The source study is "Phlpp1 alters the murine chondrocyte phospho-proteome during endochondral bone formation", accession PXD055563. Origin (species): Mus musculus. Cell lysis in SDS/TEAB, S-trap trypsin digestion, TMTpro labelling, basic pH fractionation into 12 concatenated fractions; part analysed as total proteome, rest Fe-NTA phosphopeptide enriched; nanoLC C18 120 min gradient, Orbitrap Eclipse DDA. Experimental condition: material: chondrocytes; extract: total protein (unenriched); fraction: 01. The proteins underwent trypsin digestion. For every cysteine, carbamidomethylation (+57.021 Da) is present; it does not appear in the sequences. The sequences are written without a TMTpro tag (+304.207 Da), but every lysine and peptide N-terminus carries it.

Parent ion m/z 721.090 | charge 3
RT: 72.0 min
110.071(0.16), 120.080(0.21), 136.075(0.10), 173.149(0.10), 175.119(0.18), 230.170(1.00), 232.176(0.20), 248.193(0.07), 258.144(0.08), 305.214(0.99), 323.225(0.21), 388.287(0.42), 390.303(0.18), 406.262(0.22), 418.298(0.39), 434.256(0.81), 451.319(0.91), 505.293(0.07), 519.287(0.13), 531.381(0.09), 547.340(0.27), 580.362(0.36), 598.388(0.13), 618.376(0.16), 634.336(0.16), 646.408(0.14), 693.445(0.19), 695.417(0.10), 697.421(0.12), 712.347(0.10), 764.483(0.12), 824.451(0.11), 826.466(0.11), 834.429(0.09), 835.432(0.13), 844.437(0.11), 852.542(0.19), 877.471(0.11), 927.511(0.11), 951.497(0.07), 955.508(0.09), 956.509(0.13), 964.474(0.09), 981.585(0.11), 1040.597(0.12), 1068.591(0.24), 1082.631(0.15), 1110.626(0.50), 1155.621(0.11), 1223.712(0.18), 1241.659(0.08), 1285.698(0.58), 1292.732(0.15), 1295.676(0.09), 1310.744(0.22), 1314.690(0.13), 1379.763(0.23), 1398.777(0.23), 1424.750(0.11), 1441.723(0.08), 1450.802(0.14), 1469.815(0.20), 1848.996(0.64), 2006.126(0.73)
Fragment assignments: 451.319 -> y_1 | 580.362 -> y_2 | 693.445 -> y_3 | 764.483 -> y_4 | 1424.750 -> y_10 | 852.542 -> b_2 | 981.585 -> b_3 | 1110.626 -> b_4 | 1223.712 -> b_5 | 1310.744 -> b_6 | 1292.732 -> b_6-H2O | 1379.763 -> b_7-H2O | 1450.802 -> b_8-H2O | 1082.631 -> a_4 | 305.214 -> whole tag
Matches:
* KDEELSSALEK - 0.99
Modified residues: only the fixed ones; Molecular formula: C76[13C]21H164N16[15N]6O31; Organism: Mus musculus; Precursor neutral mass: 2160.248 Da